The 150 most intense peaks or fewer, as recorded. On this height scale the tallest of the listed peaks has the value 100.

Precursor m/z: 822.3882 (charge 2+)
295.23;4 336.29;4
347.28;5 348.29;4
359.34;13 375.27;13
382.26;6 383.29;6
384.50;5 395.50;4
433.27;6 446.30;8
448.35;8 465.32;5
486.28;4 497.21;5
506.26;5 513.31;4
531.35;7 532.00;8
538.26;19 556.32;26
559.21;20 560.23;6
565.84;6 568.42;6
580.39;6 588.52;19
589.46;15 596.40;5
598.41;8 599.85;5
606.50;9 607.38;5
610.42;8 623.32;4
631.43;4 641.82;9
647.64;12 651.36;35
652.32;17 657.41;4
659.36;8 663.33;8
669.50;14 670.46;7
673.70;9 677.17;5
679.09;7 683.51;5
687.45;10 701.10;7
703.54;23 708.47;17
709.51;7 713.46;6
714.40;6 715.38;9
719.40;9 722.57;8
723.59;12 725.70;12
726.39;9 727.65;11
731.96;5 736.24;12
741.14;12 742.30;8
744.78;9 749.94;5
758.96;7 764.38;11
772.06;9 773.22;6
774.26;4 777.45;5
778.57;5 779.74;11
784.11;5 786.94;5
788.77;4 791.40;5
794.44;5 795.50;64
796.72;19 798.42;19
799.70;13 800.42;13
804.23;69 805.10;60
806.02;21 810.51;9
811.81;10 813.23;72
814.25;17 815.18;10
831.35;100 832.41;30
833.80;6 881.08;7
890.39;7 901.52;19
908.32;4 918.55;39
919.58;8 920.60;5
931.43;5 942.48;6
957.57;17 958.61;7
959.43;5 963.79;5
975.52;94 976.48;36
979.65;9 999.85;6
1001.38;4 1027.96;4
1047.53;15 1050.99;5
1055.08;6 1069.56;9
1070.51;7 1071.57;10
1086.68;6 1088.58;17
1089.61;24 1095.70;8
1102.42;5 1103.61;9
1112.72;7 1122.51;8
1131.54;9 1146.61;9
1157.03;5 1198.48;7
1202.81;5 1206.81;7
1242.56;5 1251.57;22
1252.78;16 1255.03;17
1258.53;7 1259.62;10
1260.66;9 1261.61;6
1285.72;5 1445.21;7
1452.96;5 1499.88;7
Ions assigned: 831.35 y8, 975.52 y10, 795.50 b8-H2O, 918.55 y9, 976.48 y10 13C, 651.36 b6-H2O, 832.41 y8 13C, 556.32 b5, 1251.57 y12, 538.26 b5-H2O, 901.52 y9-NH3, 1088.58 y11, 708.47 b7-H2O, 957.57 y10-H2O, 652.32 b6-H2O 13C, 669.50 b6, 375.27 b4-H2O, 359.34 y3, 1071.57 y11-NH3, 726.39 b7, 446.30 y4, 919.58 y9 13C, 670.46 b6 13C, 709.51 b7-H2O 13C, 1198.48 b12, 1285.72 b13
Rank 1: GATYYLGSPSSNSPSR
Est. probability: 0.99
Alternatives: none
Calculated monoisotopic mass: 1642.7587 Da | Neutral mass: 1642.762 Da | Residues whose order the peaks leave open: G1-Y4, P9-N12, P14-R16

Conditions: Organisms in this study: Bathymodiolus thermophilus and Bathymodiolus azoricus. Proteins were cut into peptides with trypsin. Fragment masses are of low resolution, good to about 0.5 m/z.